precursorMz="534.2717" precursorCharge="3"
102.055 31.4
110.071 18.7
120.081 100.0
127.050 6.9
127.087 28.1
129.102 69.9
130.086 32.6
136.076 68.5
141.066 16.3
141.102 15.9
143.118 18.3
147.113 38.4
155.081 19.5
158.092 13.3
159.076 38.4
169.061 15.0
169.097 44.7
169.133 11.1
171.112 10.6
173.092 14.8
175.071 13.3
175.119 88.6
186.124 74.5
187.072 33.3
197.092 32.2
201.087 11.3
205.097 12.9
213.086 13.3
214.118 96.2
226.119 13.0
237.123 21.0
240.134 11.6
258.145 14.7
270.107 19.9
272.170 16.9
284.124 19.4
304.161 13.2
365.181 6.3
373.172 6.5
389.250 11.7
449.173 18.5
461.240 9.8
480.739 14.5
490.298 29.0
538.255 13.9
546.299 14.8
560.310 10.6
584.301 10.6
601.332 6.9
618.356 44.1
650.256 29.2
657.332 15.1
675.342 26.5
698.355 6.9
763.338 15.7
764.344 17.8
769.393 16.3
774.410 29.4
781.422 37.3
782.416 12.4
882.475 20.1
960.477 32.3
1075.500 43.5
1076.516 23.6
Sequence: VNVNVDGEVENKER
Confidence: 0.99
Not ruled out: none
Mods: none
Calculated monoisotopic mass: 1599.7853 Da
Share of listed intensity explained: 33%
Bond coverage: 8 of 13
Protein: Uncharacterized protein (PHATRDRAFT_46323, B7G0U2)
Position in protein: 228-241
Precursor neutral mass: 1599.793 Da
Order taken from the database: V1-N2, V3-V5, G7-E8, N11-K12
Annotated peaks: immonium E (102.06), y1-NH3 (158.09), y1 (175.12), a2 (186.12), b2-NH3 (197.09), b2 (214.12), y2 (304.16), y8^2 (480.74), y9^2 (538.26), y4 (546.30), y5-H2O (657.33), y5 (675.34), y6 (774.41), y8 (960.48), y9 (1075.50)

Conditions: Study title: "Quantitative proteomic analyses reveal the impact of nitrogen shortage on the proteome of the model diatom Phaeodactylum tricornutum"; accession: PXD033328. In terms of species, the sample is from Phaeodactylum tricornutum. Experimental condition: strain: Pt1 CCMP2561; material: cells; time: 7 days. Protease for the digest: trypsin. These are HCD spectra acquired on Q Exactive HF.